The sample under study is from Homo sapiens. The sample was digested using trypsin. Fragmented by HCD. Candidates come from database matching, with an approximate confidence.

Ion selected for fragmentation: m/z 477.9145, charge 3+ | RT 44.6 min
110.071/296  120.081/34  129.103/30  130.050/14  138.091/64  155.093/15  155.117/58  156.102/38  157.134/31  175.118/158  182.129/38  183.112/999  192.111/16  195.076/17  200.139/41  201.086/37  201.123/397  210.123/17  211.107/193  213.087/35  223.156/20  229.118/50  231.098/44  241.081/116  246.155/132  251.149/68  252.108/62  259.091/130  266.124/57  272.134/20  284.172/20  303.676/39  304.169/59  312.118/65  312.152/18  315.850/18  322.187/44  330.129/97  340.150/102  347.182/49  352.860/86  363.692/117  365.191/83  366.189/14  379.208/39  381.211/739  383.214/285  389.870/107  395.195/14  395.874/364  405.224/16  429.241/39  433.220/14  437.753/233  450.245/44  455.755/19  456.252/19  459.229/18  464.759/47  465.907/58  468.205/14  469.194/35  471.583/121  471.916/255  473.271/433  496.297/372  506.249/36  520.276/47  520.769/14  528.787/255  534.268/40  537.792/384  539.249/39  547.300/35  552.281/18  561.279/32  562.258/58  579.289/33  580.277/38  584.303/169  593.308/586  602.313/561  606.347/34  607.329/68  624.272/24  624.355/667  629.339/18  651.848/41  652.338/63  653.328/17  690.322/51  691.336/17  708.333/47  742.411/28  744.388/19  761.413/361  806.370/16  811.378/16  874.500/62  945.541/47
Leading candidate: Q(deam)VEEALHQLHAR [0.98]
Calculated monoisotopic mass: 1430.7266 Da
Intensity explained: 68%
Cleavages seen: 11 of 11
Protein: 26S proteasome non-ATPase regulatory subunit 9 (PSMD9, O00233)
Protein positions: 92-103
Species: Homo sapiens
Identified fragments:
imm. H: 110.071
y1: 175.118
y3++: 192.111
int EA: 201.086
a2: 201.123
b2-H2O: 211.107
int LH-CO: 223.156
b2: 229.118
int EE-CO: 231.098
int EE-H2O: 241.081
y2: 246.155
int LH: 251.149
int EE: 259.091
int HQ: 266.124
y5-NH3++: 304.169
int EEA-H2O: 312.118
int ALH: 322.187
int EEA: 330.129
b3-H2O: 340.150
y3-NH3: 366.189
int LHQ: 379.208
y6++: 381.211
y3: 383.214
y7-NH3++: 429.241
y7++: 437.753
int ALHQ: 450.245
y8-NH3++: 464.759
b4-H2O: 469.194
p-H2O+++: 471.916
y8++: 473.271
y4: 496.297
y9-H2O++: 528.787
y9++: 537.792
y10-H2O++: 593.308
y10++: 602.313
y5-NH3: 607.329
y5: 624.355
y11++: 651.848
y6-NH3: 744.388
y6: 761.413
y7: 874.500
y8: 945.541